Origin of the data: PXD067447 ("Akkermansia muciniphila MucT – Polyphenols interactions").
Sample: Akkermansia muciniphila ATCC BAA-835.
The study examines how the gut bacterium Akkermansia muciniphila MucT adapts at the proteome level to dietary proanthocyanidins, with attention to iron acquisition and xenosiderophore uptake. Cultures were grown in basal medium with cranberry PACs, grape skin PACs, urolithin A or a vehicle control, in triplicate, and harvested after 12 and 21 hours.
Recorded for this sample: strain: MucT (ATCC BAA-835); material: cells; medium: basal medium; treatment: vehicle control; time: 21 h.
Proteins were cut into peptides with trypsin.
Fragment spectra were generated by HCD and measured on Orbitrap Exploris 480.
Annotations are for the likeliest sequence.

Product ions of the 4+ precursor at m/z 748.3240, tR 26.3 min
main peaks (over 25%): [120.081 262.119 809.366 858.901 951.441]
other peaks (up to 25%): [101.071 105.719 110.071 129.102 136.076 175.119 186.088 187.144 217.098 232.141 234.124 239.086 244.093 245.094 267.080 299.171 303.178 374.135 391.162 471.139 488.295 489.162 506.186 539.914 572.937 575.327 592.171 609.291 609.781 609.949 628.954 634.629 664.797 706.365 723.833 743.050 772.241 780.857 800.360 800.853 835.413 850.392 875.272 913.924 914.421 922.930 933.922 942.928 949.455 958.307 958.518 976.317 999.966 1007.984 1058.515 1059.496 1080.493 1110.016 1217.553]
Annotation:
  101.071 Imm-Q
  110.071 Imm-H
  120.081 Imm-F
  136.076 Imm-Y
  175.119 y1
  186.088 int. GQ
  232.141 y2
  234.124 a2
  239.086 int. CY-CO
  244.093 int. NE
  245.094 b2-NH3
  262.119 b2
  267.080 int. CY
  299.171 int. IGQ
  303.178 y3
  374.135 b3-NH3
  391.162 b3
  471.139 int. CYCT
  488.295 y5
  489.162 b4-NH3
  506.186 b4
  539.914 y15+++
  572.937 y16+++
  575.327 y6
  592.171 b5-NH3
  634.629 y18+++
  664.797 y12-NH3++
  706.365 y7
  723.833 y13++
  780.857 y14++
  800.360 y15-H2O++
  800.853 y15-NH3++
  809.366 y15++
  835.413 y8
  850.392 y16-NH3++
  858.901 y16++
  875.272 b7
  913.924 y17-H2O++
  914.421 y17-NH3++
  922.930 y17++
  942.928 y18-NH3++
  949.455 y9
  951.441 y18++
  958.307 b8-H2O
  976.317 b8
  1007.984 y19++
  1058.515 y20++
  1080.493 y10
  1110.016 y21++
  1217.553 y11
Interpretation: FNEDCYCTIGQVGNTQHMNEMSGKAGR
Probability correct: 99%
Formula: C121H188N38O43S4 | Calculated mass: 2989.2575 Da | Cleavages seen: 22 of 26 | Protein's organism: Akkermansia muciniphila